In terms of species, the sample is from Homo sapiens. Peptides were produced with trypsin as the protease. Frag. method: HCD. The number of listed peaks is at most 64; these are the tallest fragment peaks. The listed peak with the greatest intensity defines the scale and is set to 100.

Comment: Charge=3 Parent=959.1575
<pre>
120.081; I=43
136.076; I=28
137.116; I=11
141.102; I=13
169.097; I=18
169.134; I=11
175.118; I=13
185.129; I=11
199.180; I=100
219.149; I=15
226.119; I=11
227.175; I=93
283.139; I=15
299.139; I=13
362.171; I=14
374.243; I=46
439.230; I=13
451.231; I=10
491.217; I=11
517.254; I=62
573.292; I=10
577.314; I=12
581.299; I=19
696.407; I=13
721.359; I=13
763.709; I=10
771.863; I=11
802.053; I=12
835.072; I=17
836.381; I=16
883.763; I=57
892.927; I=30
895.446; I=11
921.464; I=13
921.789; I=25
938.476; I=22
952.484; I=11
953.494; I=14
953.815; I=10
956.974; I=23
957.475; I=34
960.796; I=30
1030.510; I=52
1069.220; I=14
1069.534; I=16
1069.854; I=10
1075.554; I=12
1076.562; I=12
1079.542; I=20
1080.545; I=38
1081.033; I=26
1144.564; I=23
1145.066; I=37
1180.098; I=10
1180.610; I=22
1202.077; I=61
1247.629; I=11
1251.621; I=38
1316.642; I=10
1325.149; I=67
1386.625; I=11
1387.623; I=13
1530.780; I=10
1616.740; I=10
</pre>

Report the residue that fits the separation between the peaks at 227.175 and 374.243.
Gap: 147.068 | Match: phenylalanine (F) | Residue mass: 147.068

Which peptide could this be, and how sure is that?
1. IIFVDEVFKIERPGEGSPMVDNPMR (confident, 99%)

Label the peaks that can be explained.
- Imm-F, 120.081
- y1+, 175.118
- a2+, 199.180
- b2+, 227.175
- internal FVD, 362.171
- b3+, 374.243
- internal FVDE, 491.217
- y4+, 517.254
- y14++, 771.863
- y15++, 836.381
- y23+++, 883.763
- y16++, 892.927
- y24+++, 921.464
- p-NH3+++, 953.494
- y17++, 956.974
- y17++ 13C, 957.475
- y18++, 1030.510
- y20++, 1144.564
- y20++ 13C, 1145.066
- b21++, 1180.098
- b21++ 13C, 1180.610
- y21++, 1202.077
- y22++, 1251.621
- y23-NH3++, 1316.642
- y23++, 1325.149
- y13+, 1386.625
- y13+ 13C, 1387.623